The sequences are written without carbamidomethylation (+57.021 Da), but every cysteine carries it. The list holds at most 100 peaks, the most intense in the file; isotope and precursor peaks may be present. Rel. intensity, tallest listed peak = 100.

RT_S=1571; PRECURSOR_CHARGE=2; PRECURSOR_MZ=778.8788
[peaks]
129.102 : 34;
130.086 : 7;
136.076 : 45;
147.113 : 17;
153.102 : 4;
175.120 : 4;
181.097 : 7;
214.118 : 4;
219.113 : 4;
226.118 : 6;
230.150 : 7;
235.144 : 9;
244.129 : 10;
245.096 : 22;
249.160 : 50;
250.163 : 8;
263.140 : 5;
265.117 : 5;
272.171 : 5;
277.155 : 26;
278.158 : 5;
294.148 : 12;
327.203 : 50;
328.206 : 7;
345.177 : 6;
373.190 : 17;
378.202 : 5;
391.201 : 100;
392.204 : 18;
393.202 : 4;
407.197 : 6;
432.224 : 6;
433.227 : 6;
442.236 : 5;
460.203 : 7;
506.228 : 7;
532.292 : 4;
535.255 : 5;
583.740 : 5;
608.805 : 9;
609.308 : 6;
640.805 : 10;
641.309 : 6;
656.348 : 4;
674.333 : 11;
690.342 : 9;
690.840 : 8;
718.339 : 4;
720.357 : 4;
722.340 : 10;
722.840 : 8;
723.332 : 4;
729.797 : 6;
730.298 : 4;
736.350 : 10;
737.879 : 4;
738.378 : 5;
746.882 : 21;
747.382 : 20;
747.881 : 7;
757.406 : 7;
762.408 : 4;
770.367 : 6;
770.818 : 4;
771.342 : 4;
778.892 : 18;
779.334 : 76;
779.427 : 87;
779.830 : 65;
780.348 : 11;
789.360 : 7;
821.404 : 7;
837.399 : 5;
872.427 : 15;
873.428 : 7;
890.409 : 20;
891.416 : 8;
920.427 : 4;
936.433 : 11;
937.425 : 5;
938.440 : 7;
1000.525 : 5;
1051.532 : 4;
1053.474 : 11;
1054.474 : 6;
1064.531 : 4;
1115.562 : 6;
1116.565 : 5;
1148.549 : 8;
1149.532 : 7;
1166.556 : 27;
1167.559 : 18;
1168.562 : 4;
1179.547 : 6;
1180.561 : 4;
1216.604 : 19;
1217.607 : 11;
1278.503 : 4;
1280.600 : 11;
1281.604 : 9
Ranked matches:
1. IYTDKDTTLDPM[+15.9949]K | 99%
Mods: oxidation on M12; Formula: C67H109N15O25S; Mass error: -0.6 ppm; Matched intensity: 62%; Cleavages seen: 12 of 12; Observed mass: 1555.743 Da
Annotated peaks: 129.10 -> y1-H2O, 130.09 -> y1-NH3, 136.08 -> immonium Y, 147.11 -> y1, 230.15 -> y2-CH4SO, 244.13 -> int(DK), 245.10 -> int(PM[+15.9949]), 249.16 -> a2, 250.16 -> a2 isotope, 265.12 -> int(YT), 277.16 -> b2, 278.16 -> b2 isotope, 294.15 -> y2, 327.20 -> y3-CH4SO, 328.21 -> y3-CH4SO isotope, 345.18 -> int(TDK), 373.19 -> y3-H2O, 378.20 -> b3, 391.20 -> y3, 392.20 -> y3 isotope, 460.20 -> y8-NH3²⁺, 506.23 -> y4, 608.81 -> y11-CH4SO²⁺, 609.31 -> y11-CH4SO²⁺ isotope, 640.81 -> y11²⁺, 641.31 -> y11²⁺ isotope, 690.34 -> y12-CH4SO²⁺, 690.84 -> y12-CH4SO²⁺ isotope, 718.34 -> b6-H2O, 720.36 -> y6, 722.34 -> y12²⁺, 722.84 -> y12²⁺ isotope, 736.35 -> b6, 746.88 -> precursor-CH4SO²⁺, 747.38 -> precursor-CH4SO²⁺ isotope, 747.88 -> precursor-CH4SO²⁺ 2nd isotope, 757.41 -> y7-CH4SO, 770.37 -> precursor-NH3²⁺, 821.40 -> y7, 837.40 -> b7, 920.43 -> b8-H2O, 936.43 -> y8, 938.44 -> b8, 1000.53 -> y9-CH4SO, 1051.53 -> b9, 1064.53 -> y9, 1115.56 -> y10-CH4SO, 1116.57 -> y10-CH4SO isotope, 1148.55 -> b10-H2O, 1149.53 -> b10-NH3, 1166.56 -> b10, 1167.56 -> b10 isotope, 1168.56 -> b10 2nd isotope, 1179.55 -> y10, 1216.60 -> y11-CH4SO, 1217.61 -> y11-CH4SO isotope, 1280.60 -> y11, 1281.60 -> y11 isotope

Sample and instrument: Experimental condition: organism: Metallosphaera javensis; material: whole cells; treatment: none (host monoculture). Proteins were subjected to digestion with trypsin. Measured on Orbitrap Exploris 480 (HCD).